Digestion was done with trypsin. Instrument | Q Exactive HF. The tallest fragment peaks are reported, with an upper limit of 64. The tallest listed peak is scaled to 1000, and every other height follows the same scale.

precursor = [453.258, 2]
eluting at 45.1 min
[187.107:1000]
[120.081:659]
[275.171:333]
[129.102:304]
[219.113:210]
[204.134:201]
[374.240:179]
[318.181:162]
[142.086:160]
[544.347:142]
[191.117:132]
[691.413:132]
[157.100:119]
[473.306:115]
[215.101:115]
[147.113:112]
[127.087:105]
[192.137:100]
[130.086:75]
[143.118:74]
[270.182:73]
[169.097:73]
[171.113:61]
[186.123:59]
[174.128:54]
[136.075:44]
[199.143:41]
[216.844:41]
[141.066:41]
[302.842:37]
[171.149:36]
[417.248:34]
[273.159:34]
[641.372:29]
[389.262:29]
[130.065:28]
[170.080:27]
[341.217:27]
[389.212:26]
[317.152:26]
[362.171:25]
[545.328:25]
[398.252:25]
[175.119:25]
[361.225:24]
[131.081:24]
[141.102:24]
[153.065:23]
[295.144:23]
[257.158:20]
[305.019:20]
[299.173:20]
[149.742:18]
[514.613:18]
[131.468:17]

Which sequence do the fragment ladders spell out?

Neutral mass 904.501 Da (precursor m/z 453.258, 2+).

Series: y; read from: C-terminus; start: water plus a proton (19.018):
y1 147.113: +128.095 = K
y2 204.134: +57.021 = G
y3 275.171: +71.037 = A
y4 374.240: +99.069 = V
y5 473.306: +99.066 = V
y6 544.347: +71.041 = A
y7 691.413: +147.066 = F
Step from the last y ion to MH+: 214.10 = perhaps D + V (order unknown)

b ladder from the N-terminus, baseline proton = 1.007:
b2 215.101: +214.094 = perhaps D + V (order unknown)
b3 362.171: +147.070 = F

Together the steps give [214.094 Da]FAVVAGK, with each open stretch written as its mass.

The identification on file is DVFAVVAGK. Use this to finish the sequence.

DV weighs 214.095, for the gap of 214.094.
Calculated mass 904.502 Da; observed 904.501 Da.

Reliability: confident, 99%
What each peak is: 120.081 -> imm. F, 129.102 -> y1-H2O, 130.086 -> y1-NH3, 143.118 -> AV-CO internal, 147.113 -> y1, 171.113 -> AV internal, 171.149 -> VV-CO internal, 186.123 -> y2-H2O, 187.107 -> a2, 191.117 -> FA-CO internal, 199.143 -> VV internal, 204.134 -> y2, 215.101 -> b2, 219.113 -> FA internal, 257.158 -> y3-H2O, 270.182 -> AVV internal, 275.171 -> y3, 318.181 -> VFA internal, 341.217 -> AVVA internal, 362.171 -> b3, 374.240 -> y4, 417.248 -> VFAV internal, 473.306 -> y5, 544.347 -> y6, 691.413 -> y7